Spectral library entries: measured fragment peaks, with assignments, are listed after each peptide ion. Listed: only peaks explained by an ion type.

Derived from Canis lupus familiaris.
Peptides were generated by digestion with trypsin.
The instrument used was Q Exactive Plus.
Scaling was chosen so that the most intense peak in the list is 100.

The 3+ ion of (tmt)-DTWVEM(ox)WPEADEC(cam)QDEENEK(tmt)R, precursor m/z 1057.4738
159.092 92 imm W
175.119 76 y1
199.108 18 int PE-CO
227.102 27 int PE
230.170 98 whole tag
266.692 52 y2++
388.234 23 y4++
418.248 25 a2
446.245 45 b2
452.754 18 y5++
517.277 100 y6++
532.378 18 y2
604.328 31 a3
632.325 81 b3
718.834 22 y9++
731.393 74 b4
783.356 76 y10++
860.435 92 b5
876.391 28 y12++
943.472 52 b6-CH4SO
989.440 86 y14++
1007.466 38 b6
1193.548 19 b7
1194.557 23 b7 isotope
Confidence in the match: near certain

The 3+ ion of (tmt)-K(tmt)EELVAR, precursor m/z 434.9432
102.055 7 imm E
112.087 16 imm R-NH3
158.092 29 y1-NH3
175.119 97 y1
230.170 100 whole tag
358.740 9 b2++
423.264 32 b3++
458.312 8 y4
479.804 31 b4++
529.336 15 b5++
564.849 16 b6++
587.350 7 y5
Confidence in the match: near certain

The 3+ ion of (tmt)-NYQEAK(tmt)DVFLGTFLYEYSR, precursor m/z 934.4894
101.071 7 imm Q
102.055 8 imm E
112.087 7 imm R-NH3
120.081 61 imm F
136.076 30 imm Y
175.119 25 y1
230.170 100 whole tag
245.124 9 y2-NH3
262.150 9 y2
344.213 22 b1
425.215 18 y3
507.276 9 b2
635.334 7 b3
654.352 60 b7++
703.889 18 b8++
764.379 11 b4
777.420 25 b9++
833.970 12 b10++
835.413 7 b5
862.463 11 b11++
903.990 7 b12-H2O++
912.996 11 b12++
928.478 8 precursor-H2O+++
977.476 7 y7
986.521 7 b13++
1019.537 10 y15++
1043.075 11 b14++
1078.505 7 y8
1135.544 23 y9
1248.635 15 y10
1395.702 12 y11
1494.762 18 y12
Confidence in the match: near certain

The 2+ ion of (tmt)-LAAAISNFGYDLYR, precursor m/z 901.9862
112.087 4 imm R-NH3
120.081 32 imm F
136.076 35 imm Y
158.093 7 y1-NH3
175.119 29 y1
201.124 3 int IS
202.082 3 int SN
230.170 100 whole tag
315.259 20 a1
321.156 8 y2-NH3
338.183 5 y2
343.254 30 b1
386.295 4 a2
414.291 21 b2
451.266 29 y3
485.328 18 b3
556.365 25 b4
669.451 11 b5
756.478 5 b6
852.514 4 b7-H2O
870.527 6 b7
1017.584 3 b8
1074.606 3 b9
1134.519 9 y9
1247.605 6 y10
1352.705 6 b11
1389.685 8 y12
1460.722 11 y13
1461.721 13 y13 isotope
Confidence in the match: near certain